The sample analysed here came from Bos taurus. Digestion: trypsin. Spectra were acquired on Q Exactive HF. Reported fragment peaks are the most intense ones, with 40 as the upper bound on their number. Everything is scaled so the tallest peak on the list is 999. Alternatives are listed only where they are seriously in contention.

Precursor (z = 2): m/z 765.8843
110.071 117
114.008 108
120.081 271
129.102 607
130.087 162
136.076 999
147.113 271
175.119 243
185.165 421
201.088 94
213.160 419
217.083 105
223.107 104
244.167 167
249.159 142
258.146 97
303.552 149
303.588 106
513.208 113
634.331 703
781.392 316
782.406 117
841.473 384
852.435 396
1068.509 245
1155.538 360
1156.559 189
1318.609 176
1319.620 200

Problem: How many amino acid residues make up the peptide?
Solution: Peptide length = 13 residues.

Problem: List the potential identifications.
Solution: VLYSSEAFPTNFR
Confidence in the match: 99%

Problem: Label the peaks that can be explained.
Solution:
y1+ +R: 175.119
y5+: 634.331
y6+ +F: 781.392
y7+ +A: 852.435
y9+ +SE: 1068.509
y10+ +S: 1155.538
y11+ +Y: 1318.609
b2+ +VL: 213.160
a2+: 185.165
int. EA: 201.088
int. SE: 217.083
F immonium: 120.081
Y immonium: 136.076
y11+ isotope: 1319.620